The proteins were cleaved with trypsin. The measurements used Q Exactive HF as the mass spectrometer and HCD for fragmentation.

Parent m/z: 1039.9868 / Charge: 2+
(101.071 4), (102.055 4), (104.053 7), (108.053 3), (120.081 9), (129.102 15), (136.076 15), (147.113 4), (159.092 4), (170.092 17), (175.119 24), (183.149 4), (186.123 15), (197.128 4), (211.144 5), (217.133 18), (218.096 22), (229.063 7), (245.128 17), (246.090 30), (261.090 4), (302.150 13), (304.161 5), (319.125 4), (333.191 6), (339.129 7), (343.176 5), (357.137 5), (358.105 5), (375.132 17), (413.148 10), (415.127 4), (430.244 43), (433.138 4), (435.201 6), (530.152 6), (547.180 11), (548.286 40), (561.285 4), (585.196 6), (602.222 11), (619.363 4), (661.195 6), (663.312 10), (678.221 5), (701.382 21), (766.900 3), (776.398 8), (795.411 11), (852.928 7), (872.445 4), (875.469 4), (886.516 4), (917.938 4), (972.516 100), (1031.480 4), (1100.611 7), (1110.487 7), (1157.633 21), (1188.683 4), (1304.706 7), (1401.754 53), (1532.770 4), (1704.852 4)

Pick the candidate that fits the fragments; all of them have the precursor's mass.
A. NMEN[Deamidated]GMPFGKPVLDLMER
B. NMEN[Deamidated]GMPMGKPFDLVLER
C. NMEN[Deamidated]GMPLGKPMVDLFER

NMEN[Deamidated]GMPFGKPVLDLMER, labeled A. Matches (b and y ions) = 21 for A, 14 for B and 14 for C.

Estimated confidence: very strong, 99%
Fragment ions: {"175.119": "y1", "304.161": "y2", "435.201": "y3", "548.286": "y4", "663.312": "y5", "776.398": "y6", "875.469": "y7", "972.516": "y8", "1100.611": "y9", "1157.633": "y10", "1304.706": "y11", "1401.754": "y12", "701.382": "y12(2+)", "766.900": "y13(2+)", "795.411": "y14(2+)", "1704.852": "y15", "852.928": "y15(2+)", "246.090": "b2", "375.132": "b3", "547.180": "b5", "678.221": "b6", "229.063": "b2-NH3", "358.105": "b3-NH3", "530.152": "b5-NH3", "661.195": "b6-NH3", "218.096": "a2", "1031.480": "prec-NH3(2+)", "186.123": "int(GK)", "197.128": "int(PV)", "217.133": "int(PF-CO)", "245.128": "int(PF)", "261.090": "int(ME)", "302.150": "int(PFG)", "333.191": "int(FGK)", "430.244": "int(PFGK)", "433.138": "int(MEN[Deamidated]G)", "102.055": "E immonium", "104.053": "M immonium", "120.081": "F immonium"}